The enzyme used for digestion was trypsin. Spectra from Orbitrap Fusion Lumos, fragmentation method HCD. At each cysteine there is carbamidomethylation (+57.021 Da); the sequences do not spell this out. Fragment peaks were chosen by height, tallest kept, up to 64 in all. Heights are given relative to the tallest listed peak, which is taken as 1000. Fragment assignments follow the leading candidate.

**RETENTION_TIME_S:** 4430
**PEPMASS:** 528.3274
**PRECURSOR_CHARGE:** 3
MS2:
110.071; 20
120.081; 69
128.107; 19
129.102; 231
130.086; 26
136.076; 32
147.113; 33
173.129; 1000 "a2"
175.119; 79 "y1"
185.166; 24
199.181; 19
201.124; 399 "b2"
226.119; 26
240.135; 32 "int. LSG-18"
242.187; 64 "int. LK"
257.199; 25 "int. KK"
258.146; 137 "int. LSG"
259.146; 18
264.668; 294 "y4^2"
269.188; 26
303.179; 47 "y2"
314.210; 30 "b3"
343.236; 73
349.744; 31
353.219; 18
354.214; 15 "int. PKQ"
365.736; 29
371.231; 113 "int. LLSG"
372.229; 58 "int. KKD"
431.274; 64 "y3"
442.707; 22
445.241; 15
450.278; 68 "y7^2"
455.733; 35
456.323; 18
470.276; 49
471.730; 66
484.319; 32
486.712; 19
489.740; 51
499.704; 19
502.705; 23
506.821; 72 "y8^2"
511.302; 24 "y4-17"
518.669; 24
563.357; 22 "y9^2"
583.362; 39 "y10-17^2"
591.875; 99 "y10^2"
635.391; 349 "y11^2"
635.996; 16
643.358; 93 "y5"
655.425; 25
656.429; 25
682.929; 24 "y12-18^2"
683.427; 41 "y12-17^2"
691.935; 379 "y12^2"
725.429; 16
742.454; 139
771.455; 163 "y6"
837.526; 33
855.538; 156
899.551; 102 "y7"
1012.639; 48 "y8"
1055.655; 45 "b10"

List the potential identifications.
SLLSGLLKKDPKQR
ID confidence: almost certain